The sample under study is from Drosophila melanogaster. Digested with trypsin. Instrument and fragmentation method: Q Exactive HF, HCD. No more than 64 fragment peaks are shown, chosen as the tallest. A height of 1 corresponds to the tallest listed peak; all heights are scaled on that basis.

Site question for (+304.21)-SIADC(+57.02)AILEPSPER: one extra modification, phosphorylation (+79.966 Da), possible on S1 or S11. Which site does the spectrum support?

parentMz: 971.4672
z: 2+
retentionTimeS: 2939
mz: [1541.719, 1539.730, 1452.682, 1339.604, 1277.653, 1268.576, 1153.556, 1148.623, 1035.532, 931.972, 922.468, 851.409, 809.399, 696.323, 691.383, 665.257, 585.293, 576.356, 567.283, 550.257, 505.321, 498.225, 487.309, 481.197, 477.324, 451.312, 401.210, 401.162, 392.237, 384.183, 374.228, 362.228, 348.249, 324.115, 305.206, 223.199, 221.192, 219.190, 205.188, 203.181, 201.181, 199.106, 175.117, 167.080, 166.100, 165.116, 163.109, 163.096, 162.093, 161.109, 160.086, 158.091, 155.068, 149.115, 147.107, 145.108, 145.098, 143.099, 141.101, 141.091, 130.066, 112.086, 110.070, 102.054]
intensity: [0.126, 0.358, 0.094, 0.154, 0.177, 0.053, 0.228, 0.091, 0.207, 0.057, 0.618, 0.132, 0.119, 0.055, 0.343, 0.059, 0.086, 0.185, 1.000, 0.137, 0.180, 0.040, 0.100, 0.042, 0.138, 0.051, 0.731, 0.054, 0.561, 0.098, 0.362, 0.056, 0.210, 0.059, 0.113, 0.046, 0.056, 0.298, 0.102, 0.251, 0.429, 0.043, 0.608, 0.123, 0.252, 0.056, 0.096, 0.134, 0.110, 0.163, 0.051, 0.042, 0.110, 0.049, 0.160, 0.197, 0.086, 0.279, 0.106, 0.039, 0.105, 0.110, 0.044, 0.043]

S11 bears the modification, and the peptide is (+304.21)-SIADC(+57.02)AILEPS(+79.97)PER. The assignment to S11 agrees with b1 at 392.237, b4 at 691.383 and b7 at 1035.532, while the assignment to S1 does not.

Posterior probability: 99%
Fragment annotation:
- 102.054: imm E
- 112.086: imm R-NH3
- 158.091: y1-NH3
- 175.117: y1
- 384.183: y3-NH3
- 392.237: b1
- 401.210: y3
- 477.324: a2
- 487.309: b2-H2O
- 505.321: b2
- 567.283: y5-H3PO4
- 576.356: b3
- 665.257: y5
- 691.383: b4
- 696.323: y6-H3PO4
- 809.399: y7-H3PO4
- 851.409: b5
- 922.468: p-H3PO4++
- 1035.532: b7
- 1148.623: b8
- 1153.556: y10-H3PO4
- 1268.576: y11-H3PO4
- 1277.653: b9
- 1339.604: y12-H3PO4
- 1452.682: y13-H3PO4
- 1541.719: b11